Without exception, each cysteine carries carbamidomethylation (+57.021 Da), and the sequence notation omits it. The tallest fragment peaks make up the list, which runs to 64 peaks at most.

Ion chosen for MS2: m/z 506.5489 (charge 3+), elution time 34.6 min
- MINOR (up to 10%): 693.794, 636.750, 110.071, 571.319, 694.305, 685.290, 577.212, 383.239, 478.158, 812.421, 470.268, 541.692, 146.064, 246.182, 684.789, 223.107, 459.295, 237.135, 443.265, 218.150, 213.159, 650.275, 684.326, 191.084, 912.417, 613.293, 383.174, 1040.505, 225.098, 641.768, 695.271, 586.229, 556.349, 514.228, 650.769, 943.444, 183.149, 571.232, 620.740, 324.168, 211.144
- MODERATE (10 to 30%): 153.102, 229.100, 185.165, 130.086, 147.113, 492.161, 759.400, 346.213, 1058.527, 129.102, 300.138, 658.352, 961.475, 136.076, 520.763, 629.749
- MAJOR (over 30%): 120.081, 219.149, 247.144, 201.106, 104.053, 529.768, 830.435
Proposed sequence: MSYYSSPEVAFAK with a calcium ion in place of two protons (+37.947 Da); the site is not settled
Certainty: speculative, 35%
Close rivals: none
Neutral mass: 1516.625 Da
Marked peaks: immonium M = 104.05, immonium F = 120.08, y1-H2O = 129.10, y1-NH3 = 130.09, immonium Y = 136.08, y1 = 147.11, a2 = 191.08, y2 = 218.15, y11-NH3(2+) = 641.77, y11(2+) = 650.28, y12-H2O(2+) = 684.79, y6-NH3 = 685.29, y12(2+) = 693.79

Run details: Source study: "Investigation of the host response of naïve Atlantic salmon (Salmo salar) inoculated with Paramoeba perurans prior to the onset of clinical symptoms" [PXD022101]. This sample is of Salmo salar origin. Naive Atlantic salmon were challenged with the amoeba Paramoeba perurans, the cause of amoebic gill disease, and gill and serum were sampled from unchallenged controls and at 2, 3, 4, 7, 9, 11 and 14 days post-inoculation (four fish per timepoint). Label-free proteomics compared each timepoint with naive controls to characterise the early host immune response. This deposit holds serum runs only. Conditions of this sample: material: blood serum. The enzyme used for digestion was trypsin. MS2 spectra: HCD, acquired on Q Exactive.